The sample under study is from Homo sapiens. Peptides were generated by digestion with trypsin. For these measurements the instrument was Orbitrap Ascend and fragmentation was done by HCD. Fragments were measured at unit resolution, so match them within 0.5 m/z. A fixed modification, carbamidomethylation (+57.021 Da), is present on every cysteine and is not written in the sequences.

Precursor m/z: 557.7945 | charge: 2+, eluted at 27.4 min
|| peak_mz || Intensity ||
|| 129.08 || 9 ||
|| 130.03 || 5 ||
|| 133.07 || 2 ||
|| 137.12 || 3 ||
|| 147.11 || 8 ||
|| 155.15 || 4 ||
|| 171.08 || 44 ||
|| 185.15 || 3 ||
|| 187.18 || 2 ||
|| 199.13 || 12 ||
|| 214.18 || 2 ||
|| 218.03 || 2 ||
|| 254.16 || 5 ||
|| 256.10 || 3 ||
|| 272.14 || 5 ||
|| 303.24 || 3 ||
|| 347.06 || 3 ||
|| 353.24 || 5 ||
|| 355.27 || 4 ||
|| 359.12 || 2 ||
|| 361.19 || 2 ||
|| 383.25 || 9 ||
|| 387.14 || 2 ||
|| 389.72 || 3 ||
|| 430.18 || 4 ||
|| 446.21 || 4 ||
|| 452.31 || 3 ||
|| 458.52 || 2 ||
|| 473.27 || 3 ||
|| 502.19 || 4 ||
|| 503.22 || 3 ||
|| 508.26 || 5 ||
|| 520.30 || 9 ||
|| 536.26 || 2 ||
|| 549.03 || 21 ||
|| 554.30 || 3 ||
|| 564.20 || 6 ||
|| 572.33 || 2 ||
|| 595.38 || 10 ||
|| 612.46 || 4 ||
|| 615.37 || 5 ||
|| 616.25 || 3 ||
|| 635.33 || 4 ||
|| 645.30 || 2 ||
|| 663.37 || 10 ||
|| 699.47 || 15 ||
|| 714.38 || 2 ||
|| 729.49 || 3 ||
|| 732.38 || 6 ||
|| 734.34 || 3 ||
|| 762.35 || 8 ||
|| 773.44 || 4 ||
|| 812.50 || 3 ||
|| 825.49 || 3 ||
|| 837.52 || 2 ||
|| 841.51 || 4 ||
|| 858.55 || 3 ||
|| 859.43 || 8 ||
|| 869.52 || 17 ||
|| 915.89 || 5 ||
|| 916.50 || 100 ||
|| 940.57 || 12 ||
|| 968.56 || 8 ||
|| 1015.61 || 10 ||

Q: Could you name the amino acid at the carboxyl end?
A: Lysine [K].

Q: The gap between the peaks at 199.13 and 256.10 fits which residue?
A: The peaks are 56.97 apart, matching glycine (G) with residue mass 57.02.

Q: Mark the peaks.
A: 155.15 y1 +K(+8), 254.16 y2 +V, 353.24 y3 +V, 452.31 y4 +V, 612.46 y5 +C, 699.47 y6 +S, 859.43 y7 +C, 916.50 y8 +G, 1015.61 y9 +V, 508.26 y9(2+), 199.13 b2 +VV, 256.10 b3 +G, 663.37 b6 +CSC, 762.35 b7 +V, 137.12 y1-H2O, 595.38 y5-NH3, 841.51 y7-H2O, 645.30 b6-H2O, 171.08 a2, 635.33 a6, 734.34 a7, 549.03 precursor-H2O(2+)

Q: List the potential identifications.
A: VVGCSCVVVK(+8)
Conf.: 0.99

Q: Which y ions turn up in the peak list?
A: y1, y2, y3, y4, y5, y6, y7, y8 and y9.

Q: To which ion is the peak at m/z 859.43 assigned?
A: Ion: y7. m/z: 859.43. Corresponds to the last 7 residues (CSCVVVK), charge 1+.